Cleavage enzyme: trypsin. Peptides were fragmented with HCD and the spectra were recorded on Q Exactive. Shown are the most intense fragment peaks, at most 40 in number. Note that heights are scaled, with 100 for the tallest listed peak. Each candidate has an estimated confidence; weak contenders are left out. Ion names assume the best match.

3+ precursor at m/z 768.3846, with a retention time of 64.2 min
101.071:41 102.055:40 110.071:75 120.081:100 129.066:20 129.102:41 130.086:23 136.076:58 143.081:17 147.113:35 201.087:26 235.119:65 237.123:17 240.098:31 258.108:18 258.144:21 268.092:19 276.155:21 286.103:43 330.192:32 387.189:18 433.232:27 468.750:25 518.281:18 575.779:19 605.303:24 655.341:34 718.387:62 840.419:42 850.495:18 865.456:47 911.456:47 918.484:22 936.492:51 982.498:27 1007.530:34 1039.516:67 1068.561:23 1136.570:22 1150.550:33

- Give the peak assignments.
  147.113 is y1, 276.155 is y2, 518.281 is y4, 655.341 is y5, 840.419 is y7, 911.456 is y8, 982.498 is y9, 1039.516 is y10, 235.119 is b2, 605.303 is b5, 718.387 is b6, 865.456 is b7, 433.232 is b7^2, 936.492 is b8, 468.750 is b8^2, 1007.530 is b9, 1136.570 is b10, 129.102 is y1-H2O, 130.086 is y1-NH3, 258.144 is y2-H2O, 387.189 is y3-H2O, 1150.550 is y11-NH3, 575.779 is y11-NH3^2, 330.192 is b3-H2O, 918.484 is b8-H2O, 129.066 is internal GA, 143.081 is internal AA, 201.087 is internal AE, 240.098 is internal QE-H2O, 258.108 is internal QE, 101.071 is Q immonium, 102.055 is E immonium, 110.071 is H immonium, 120.081 is F immonium

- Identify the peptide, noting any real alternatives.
  HPLQELFAAEQGAAGQHLEEK [secure]